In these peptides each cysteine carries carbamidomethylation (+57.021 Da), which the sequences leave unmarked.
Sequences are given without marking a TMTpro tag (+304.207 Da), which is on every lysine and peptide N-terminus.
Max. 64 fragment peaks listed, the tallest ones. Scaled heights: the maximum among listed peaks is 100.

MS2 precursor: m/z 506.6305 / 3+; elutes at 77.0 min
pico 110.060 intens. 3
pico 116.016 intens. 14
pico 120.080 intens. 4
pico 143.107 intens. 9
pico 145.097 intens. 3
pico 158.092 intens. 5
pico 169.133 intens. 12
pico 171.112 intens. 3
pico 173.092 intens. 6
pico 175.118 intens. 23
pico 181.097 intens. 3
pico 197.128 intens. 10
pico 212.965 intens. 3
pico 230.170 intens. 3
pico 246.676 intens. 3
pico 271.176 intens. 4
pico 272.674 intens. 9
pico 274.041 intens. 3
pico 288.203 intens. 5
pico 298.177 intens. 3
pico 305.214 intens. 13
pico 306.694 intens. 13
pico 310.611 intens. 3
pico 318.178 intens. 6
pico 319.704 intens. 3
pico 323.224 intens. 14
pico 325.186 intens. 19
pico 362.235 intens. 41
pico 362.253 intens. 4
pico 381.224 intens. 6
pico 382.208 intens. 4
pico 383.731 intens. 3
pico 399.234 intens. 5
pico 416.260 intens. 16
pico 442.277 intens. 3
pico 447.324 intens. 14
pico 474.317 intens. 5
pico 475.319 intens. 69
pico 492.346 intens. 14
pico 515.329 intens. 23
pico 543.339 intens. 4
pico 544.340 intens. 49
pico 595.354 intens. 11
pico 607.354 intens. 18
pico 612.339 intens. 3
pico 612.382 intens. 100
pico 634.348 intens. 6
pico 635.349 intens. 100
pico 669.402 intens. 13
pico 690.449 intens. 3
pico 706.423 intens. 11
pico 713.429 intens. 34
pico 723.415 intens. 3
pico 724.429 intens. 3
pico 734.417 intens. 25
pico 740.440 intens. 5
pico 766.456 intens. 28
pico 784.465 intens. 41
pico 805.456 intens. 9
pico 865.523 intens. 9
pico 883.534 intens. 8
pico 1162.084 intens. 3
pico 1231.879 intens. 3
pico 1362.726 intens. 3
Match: GLCVATPVQLR [99%]
Calculated monoisotopic mass: 1516.8720 Da; Error: -1.5 ppm; Observed mass: 1516.870 Da
Peak assignments: 145.10 internal AT-CO, 158.09 y_1-NH3, 169.13 internal PV-CO, 171.11 internal VA, 173.09 internal AT, 175.12 y_1, 197.13 internal PV, 271.18 y_2-NH3, 288.20 y_2, 298.18 internal TPV, 305.21 cleaved tag, 306.69 y_5(2+), 325.19 internal PVQ, 362.24 b_1, 383.73 y_7-H2O(2+), 399.23 y_3-NH3, 416.26 y_3, 447.32 a_2, 475.32 b_2, 515.33 y_4, 595.35 y_5-NH3, 607.35 a_3, 612.38 y_5, 635.35 b_3, 706.42 a_4, 713.43 y_6, 734.42 b_4, 766.46 y_7-H2O, 784.47 y_7, 805.46 b_5, 865.52 y_8-H2O, 883.53 y_8

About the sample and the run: The sample derives from Homo sapiens. The proteins underwent trypsin digestion. The measurements used Orbitrap Exploris 480 as the mass spectrometer and HCD for fragmentation.